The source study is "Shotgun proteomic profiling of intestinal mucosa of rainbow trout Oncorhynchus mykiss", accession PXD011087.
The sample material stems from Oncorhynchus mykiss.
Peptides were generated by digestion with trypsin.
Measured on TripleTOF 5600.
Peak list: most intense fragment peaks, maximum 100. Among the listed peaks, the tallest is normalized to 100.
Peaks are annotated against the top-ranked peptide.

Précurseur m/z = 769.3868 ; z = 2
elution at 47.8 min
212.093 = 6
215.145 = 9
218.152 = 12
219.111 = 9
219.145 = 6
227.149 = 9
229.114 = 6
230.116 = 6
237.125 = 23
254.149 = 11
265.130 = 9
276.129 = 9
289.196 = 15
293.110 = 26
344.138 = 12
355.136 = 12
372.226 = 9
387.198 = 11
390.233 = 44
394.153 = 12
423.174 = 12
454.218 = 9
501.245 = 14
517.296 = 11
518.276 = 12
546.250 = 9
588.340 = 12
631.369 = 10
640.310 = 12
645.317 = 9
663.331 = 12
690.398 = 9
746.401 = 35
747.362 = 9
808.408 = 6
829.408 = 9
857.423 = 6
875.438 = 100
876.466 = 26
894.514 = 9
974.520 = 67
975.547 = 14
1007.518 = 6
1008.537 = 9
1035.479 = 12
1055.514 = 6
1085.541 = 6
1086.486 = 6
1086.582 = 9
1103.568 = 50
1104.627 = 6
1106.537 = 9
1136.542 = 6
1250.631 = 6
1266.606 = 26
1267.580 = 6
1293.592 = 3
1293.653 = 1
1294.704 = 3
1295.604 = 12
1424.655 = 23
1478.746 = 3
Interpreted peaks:
218.152  y2 +AK
390.233  y4 +TA
631.369  y6 +QI
746.401  y7 +D
875.438  y8 +E
974.520  y9 +V
1103.568  y10 +E
1266.606  y11 +Y
663.331  b6
1035.479  b9 +EDQ
372.226  y4-H2O
857.423  y8-H2O
1085.541  y10-H2O
254.149  b3-H2O
546.250  b5-H2O
645.317  b6-H2O
293.110  int YE
Leading candidate: LGTYEVEDQITAAK 99%
Error: -5.3 ppm